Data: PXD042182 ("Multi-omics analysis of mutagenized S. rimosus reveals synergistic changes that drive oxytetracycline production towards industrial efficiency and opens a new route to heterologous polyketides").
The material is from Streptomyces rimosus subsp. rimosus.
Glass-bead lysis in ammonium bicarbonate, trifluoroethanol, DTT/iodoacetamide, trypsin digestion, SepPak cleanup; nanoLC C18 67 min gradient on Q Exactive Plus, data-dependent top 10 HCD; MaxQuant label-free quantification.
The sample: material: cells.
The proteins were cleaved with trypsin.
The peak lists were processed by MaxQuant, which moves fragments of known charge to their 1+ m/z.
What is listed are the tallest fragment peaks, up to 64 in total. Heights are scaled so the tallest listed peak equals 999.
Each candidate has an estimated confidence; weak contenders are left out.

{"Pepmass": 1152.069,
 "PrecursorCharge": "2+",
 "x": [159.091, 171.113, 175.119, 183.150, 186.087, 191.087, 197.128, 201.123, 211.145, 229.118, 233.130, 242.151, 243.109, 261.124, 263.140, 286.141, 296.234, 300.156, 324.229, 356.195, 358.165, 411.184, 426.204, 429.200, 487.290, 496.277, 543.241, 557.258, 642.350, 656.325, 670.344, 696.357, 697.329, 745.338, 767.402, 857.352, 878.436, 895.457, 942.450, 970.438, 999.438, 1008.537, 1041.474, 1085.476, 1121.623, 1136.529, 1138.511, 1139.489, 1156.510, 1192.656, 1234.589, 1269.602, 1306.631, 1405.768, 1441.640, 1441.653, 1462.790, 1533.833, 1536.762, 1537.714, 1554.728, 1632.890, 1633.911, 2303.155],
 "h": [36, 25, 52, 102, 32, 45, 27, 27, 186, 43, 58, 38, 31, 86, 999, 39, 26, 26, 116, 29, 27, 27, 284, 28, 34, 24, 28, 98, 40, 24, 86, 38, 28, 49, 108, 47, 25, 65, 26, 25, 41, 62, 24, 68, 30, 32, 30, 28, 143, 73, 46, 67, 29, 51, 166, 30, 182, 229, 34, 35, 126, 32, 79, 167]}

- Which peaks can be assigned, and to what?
  263.14  y2
426.20  y3
186.09  b2
243.11  b3
356.20  b4
745.34  b8
1085.48  b12
1156.51  b13
1269.60  b14
1441.64  b16
1554.73  b17
1138.51  b13-H2O
1139.49  b13-NH3
1537.71  b17-NH3
2303.16  p
171.11  int. GL
183.15  int. LP-CO
201.12  int. LS
211.15  int. LP
229.12  int. DL
233.13  int. YP-CO
242.15  int. AGL
261.12  int. YP
286.14  int. LGD
324.23  int. LPL
487.29  int. PLIY

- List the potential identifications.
  NAGLSAAC(cam)GPDAALGDLPLIYPF (confidence 99%)

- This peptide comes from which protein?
  Aerobic cobaltochelatase subunit CobN (cobN, A0ABY3Z2L9), residues 554 to 576.